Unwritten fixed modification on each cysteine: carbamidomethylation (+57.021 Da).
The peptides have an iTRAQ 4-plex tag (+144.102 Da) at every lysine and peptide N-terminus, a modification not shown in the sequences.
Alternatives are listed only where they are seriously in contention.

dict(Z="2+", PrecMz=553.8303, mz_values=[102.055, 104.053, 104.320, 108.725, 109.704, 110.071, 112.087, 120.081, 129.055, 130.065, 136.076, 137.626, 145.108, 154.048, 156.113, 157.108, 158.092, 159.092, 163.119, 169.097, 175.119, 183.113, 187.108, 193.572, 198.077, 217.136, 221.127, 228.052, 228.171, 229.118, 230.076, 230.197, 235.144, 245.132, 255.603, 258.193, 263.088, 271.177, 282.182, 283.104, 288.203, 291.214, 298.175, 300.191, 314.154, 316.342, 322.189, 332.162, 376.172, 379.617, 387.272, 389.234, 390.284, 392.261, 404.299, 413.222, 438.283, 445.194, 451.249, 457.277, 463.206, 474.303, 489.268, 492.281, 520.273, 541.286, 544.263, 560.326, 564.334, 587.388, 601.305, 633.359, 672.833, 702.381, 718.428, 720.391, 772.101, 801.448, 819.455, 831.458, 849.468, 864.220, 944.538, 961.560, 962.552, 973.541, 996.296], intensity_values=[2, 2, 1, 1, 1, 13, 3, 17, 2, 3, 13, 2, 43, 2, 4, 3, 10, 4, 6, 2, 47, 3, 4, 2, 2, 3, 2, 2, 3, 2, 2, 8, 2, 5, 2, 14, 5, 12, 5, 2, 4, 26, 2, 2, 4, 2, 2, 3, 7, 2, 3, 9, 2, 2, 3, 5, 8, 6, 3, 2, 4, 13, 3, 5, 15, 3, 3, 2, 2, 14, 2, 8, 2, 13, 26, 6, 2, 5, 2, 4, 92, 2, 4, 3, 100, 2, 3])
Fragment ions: 104.053: immonium M; 112.087: immonium R-17; 145.108: tag ion; 157.108: y_1-18; 158.092: y_1-17; 169.097: internal-SV-18; 175.119: y_1; 187.108: internal-SV; 217.136: internal-ML-28; 230.197: a_1; 245.132: internal-ML; 258.193: b_1; 263.088: internal-MM; 271.177: y_2-17; 282.182: internal-LSV-18; 288.203: y_2; 300.191: internal-LSV; 314.154: internal-MLS-18; 332.162: internal-MLS; 376.172: internal-MML; 387.272: y_3; 389.234: b_2; 457.277: y_4-17; 463.206: internal-MMLS; 474.303: y_4; 492.281: a_3; 520.273: b_3; 587.388: y_5; 633.359: b_4; 702.381: b_5-18; 718.428: y_6; 720.391: b_5; 801.448: b_6-18; 819.455: b_6; 831.458: y_7-18; 849.468: y_7
First choice: IMMLSVLR (prob. 0.99)
Elemental formula: C46[13C]3H91N12[15N]O11S2 | Calculated mass: 1105.6473 Da | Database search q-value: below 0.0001 | Organism: Mus musculus | Precursor neutral mass: 1105.646 Da | Residues the ladder does not order: none

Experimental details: The sample was sourced from Mus musculus. Proteins were digested with trypsin. The experiment used Q Exactive as its mass spectrometer.